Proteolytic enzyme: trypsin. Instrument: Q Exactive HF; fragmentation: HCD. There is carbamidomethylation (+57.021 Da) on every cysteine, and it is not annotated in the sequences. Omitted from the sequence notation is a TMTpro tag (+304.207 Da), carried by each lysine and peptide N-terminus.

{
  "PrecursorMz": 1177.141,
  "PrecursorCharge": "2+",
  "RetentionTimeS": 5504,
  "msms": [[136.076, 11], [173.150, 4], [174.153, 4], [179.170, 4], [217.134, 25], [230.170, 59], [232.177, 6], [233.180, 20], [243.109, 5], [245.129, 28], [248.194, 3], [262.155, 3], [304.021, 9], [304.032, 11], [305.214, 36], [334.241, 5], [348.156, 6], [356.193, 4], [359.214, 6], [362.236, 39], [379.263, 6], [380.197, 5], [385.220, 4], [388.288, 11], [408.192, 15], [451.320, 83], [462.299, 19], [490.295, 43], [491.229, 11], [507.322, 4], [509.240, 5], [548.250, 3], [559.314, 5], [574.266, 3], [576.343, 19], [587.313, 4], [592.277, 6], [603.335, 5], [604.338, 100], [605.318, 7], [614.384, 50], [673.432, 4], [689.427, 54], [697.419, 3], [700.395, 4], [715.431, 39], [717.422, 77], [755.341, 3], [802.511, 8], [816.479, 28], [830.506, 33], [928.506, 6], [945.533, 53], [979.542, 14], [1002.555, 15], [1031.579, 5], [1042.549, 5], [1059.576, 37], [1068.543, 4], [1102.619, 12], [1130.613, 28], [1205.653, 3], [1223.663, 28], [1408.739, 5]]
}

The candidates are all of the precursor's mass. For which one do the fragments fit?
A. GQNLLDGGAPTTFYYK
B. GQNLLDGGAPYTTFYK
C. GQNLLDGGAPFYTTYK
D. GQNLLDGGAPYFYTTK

C: GQNLLDGGAPFYTTYK. Matched b and y ion counts: 13 for A, 13 for B, 16 for C and 13 for D.

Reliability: firm
What each peak is:
y1 +K	451.320
y2 +Y	614.384
y3 +T	715.431
y4 +T	816.479
y5 +Y	979.542
y7 +PF	1223.663
y10 +GGA	1408.739
b1 +G	362.236
b2 +Q	490.295
b3 +N	604.338
b4 +L	717.422
b5 +L	830.506
b6 +D	945.533
b7 +G	1002.555
b8 +G	1059.576
b9 +A	1130.613
y3-H2O	697.419
y7-H2O	1205.653
b3-NH3	587.313
b4-NH3	700.395
b6-NH3	928.506
b8-NH3	1042.549
a1	334.241
a2	462.299
a3	576.343
a4	689.427
a5	802.511
a8	1031.579
a9	1102.619
internal PF-CO	217.134
internal QN	243.109
internal PF	245.129
internal QNL	356.193
internal PFY	408.192
internal PFYT	509.240
Imm-Y	136.076
whole tag	305.214